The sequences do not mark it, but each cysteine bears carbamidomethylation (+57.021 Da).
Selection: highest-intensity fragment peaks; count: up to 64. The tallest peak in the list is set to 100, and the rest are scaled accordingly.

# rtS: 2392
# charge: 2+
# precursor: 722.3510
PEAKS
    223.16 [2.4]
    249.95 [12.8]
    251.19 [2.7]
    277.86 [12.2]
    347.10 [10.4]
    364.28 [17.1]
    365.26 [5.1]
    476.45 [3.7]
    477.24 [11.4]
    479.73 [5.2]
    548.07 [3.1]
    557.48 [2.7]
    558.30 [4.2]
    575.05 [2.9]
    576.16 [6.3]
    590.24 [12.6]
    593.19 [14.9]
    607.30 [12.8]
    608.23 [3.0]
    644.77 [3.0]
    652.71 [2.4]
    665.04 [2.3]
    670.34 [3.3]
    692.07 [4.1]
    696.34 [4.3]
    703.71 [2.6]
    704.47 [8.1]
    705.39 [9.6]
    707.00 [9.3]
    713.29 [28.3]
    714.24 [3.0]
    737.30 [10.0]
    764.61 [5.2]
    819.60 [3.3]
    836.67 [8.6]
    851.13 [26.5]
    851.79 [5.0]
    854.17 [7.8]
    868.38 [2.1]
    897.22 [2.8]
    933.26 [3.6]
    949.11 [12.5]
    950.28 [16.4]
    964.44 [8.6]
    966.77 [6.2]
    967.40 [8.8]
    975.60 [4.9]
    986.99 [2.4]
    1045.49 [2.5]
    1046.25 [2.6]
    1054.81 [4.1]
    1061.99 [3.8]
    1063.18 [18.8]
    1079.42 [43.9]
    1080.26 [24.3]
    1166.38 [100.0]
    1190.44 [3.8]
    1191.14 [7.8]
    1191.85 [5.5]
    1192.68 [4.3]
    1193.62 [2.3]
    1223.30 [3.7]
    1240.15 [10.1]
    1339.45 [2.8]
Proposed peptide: NYSDINFLICGK
How sure: confident
Mass error: +0.7 ppm; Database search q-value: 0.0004; From protein: Glycosyltransferase involved in cell wall biosynthesis (C8U37_10241, A0A2T5IQ42); Position in protein: 192-203
Peaks accounted for: 1166.38 -> y10; 1079.42 -> y9; 713.29 -> p-H2O++; 851.13 -> y7; 1080.26 -> y9 iso1; 364.28 -> y3; 950.28 -> b8-NH3; 593.19 -> b5; 249.95 -> a2; 590.24 -> y5; 277.86 -> b2; 477.24 -> y4; 347.10 -> b3-H2O or y3-NH3; 737.30 -> y6; 707.00 -> b6; 967.40 -> b8; 964.44 -> y8; 854.17 -> b7; 576.16 -> b5-NH3; 365.26 -> y3 iso1; 1223.30 -> b10-NH3; 575.05 -> b5-H2O

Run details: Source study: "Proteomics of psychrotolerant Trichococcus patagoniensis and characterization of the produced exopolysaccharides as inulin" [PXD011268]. This sample is of Trichococcus patagoniensis origin. Sample details: strain: DSM 18806T; material: cells; treatment: growth at 30 °C; extract: French press lysate, in-gel tryptic digest; fraction: gel slice c. The peptides come from proteins digested with trypsin. Spectra were recorded on LTQ Orbitrap using CID fragmentation. Expect fragment mass errors of up to 0.5 m/z.